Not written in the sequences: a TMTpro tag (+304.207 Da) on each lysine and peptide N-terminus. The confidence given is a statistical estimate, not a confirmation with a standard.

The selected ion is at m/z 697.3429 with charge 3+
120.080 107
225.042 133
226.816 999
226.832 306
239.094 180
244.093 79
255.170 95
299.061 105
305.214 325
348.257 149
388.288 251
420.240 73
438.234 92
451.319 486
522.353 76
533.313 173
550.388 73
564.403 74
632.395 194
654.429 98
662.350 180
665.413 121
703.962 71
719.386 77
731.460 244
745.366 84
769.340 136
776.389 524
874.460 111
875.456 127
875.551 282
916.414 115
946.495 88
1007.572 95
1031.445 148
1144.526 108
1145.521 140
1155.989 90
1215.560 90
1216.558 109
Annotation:
mz,ion
769.340,y6
916.414,y7
1031.445,y8
1144.526,y9
1215.560,y10
533.313,b2
662.350,b3
776.389,b4
875.456,b5
946.495,b6
120.080,imm(F)
305.214,intact tag
1145.521,y9 13C
1216.558,y10 13C
Candidate: PMENVALDFSYEQSR (firm, 99%)
Mods: only the fixed ones
Elemental formula: C85[13C]7H141N21[15N]2O30S
Precursor mass error: -2.0 ppm
Share of listed intensity explained: 34%
Peptide ends: one end was not made by the enzyme
Order taken from the database: P1-M2, S10-R15

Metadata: The enzyme used for digestion was trypsin. Data were collected on Orbitrap Fusion Lumos.